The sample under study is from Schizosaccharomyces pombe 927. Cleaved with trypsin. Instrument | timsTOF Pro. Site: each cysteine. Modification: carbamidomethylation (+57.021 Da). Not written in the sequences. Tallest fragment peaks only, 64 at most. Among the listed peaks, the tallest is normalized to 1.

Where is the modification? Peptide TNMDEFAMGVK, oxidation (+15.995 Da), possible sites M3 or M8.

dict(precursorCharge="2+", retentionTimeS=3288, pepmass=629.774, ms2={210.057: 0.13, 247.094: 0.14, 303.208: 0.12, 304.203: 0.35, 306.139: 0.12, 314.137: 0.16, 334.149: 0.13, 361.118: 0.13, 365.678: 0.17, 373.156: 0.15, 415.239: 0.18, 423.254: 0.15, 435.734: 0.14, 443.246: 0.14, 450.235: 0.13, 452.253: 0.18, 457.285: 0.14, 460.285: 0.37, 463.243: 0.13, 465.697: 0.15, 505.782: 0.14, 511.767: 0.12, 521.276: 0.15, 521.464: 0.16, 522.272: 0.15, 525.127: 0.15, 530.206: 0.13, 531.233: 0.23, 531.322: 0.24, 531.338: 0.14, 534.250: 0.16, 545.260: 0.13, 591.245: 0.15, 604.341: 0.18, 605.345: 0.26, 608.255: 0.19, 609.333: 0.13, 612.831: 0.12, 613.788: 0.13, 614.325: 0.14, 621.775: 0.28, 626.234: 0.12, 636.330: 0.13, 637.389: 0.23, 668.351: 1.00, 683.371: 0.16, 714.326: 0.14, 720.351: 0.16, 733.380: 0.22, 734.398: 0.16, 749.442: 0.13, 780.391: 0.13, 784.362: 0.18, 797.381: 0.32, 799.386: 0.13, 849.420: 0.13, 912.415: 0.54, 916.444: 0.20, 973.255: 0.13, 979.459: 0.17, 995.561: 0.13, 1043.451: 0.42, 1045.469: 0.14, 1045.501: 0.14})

The modification resides on M8; written in full, TNMDEFAM(ox)GVK. A fit to y6 at 668.351, y7 at 797.381 and y8 at 912.415 is obtained with M8 and not with M3.

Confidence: near certain, 99%
Matched peaks: 303.208 y3, 361.118 int. NMD, 450.235 y4, 521.276 y5, 668.351 y6, 797.381 y7, 912.415 y8, 979.459 y9-CH4SO, 1043.451 y9